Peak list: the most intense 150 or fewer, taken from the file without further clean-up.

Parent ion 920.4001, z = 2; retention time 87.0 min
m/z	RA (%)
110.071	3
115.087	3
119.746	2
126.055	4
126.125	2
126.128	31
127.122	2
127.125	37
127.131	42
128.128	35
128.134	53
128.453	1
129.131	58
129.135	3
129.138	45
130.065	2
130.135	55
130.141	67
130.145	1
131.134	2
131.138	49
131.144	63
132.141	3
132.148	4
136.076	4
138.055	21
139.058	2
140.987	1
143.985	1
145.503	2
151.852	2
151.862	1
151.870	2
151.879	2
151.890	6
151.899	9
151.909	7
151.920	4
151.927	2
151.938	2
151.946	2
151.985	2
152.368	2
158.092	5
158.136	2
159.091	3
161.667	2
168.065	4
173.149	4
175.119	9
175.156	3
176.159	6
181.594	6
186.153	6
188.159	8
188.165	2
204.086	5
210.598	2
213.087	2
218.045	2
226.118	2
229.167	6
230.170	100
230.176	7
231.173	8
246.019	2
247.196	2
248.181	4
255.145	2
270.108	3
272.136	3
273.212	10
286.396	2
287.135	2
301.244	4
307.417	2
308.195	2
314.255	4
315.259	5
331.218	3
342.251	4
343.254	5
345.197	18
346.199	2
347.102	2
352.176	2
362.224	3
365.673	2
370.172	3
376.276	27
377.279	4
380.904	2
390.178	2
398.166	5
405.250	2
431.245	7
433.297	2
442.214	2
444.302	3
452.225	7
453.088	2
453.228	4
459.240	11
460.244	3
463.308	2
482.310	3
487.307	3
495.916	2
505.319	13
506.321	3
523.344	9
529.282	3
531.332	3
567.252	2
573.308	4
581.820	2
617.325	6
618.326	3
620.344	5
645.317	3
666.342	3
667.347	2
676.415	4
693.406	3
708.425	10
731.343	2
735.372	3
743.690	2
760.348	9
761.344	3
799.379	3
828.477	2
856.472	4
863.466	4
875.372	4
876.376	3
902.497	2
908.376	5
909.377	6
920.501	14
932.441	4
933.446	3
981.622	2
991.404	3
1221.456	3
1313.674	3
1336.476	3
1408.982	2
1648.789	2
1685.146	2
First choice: (tmt)-DNWDDDDDDEK(tmt) - very high, 99%
Calculated monoisotopic mass: 1838.7848 Da
Share of listed intensity explained: 67%
Backbone bonds with an ion: 9 of 10
Observed mass: 1838.786 Da
Order taken from the database: none
Assignments:
- reporter, 126.13
- reporter, 126.13
- reporter, 127.12
- reporter, 127.13
- reporter, 127.13
- reporter, 128.13
- reporter, 128.13
- reporter, 129.13
- reporter, 129.14
- reporter, 129.14
- reporter, 130.14
- reporter, 130.14
- reporter, 130.15
- reporter, 131.13
- reporter, 131.14
- reporter, 131.14
- reporter isotope, 132.14
- reporter isotope, 132.15
- imm W, 159.09
- intact tag, 230.17
- intact tag isotope, 231.17
- b1, 345.20
- b1 isotope, 346.20
- y1, 376.28
- y1 isotope, 377.28
- a2, 431.25
- b2-NH3, 442.21
- b2, 459.24
- b2 isotope, 460.24
- y2-H2O, 487.31
- y2, 505.32
- y2 isotope, 506.32
- a3, 617.33
- a3 isotope, 618.33
- y3, 620.34
- b3, 645.32
- y4, 735.37
- b4, 760.35
- b4 isotope, 761.34
- b5, 875.37
- b5 isotope, 876.38

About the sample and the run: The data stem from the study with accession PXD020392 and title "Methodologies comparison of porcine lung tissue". The sample was prepared from Sus scrofa domesticus. The peptides come from proteins digested with trypsin. Acquisition details: instrument Orbitrap Fusion Lumos, fragmentation HCD.